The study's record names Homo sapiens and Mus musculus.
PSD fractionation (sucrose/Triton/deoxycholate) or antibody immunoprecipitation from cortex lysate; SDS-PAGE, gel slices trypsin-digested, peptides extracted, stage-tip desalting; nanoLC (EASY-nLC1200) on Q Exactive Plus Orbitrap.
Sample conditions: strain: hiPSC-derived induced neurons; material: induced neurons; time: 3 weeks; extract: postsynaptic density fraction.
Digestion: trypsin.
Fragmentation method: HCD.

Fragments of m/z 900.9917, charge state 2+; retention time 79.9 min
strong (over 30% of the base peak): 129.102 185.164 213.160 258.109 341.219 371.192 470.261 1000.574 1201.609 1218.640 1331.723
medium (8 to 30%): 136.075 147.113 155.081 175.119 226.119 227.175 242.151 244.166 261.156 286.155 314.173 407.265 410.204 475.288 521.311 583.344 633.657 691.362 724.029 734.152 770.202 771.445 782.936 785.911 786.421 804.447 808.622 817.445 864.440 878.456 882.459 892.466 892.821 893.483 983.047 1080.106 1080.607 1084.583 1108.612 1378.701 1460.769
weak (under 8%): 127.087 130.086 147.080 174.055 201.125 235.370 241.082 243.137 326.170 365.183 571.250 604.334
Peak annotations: 147.113: y1 | 261.156: y2 | 475.288: y4 | 604.334: y5 | 691.362: y6 | 804.447: y7 | 1000.574: y9 | 1218.640: y10 | 1331.723: y11 | 1460.769: y12 | 213.160: b2 | 341.219: b3 | 470.261: b4 | 583.344: b5 | 129.102: y1-18 | 130.086: y1-17 | 1201.609: y10-17 | 785.911: y13-18^2+ | 185.164: a2 | 201.125: internal LS | 242.151: internal IQ | 258.109: internal QE | 371.192: internal IQE
Call: VIQEIW[+31.9898]PVLSETLNK
Reliability: 90%
Other possibilities: -
Modified residues: dioxidation on W6; Calculated monoisotopic mass: 1799.9669 Da; Mass error: +1.1 ppm; Intensity explained: 61%; Backbone bonds with an ion: 11 of 14; Neutral mass: 1799.969 Da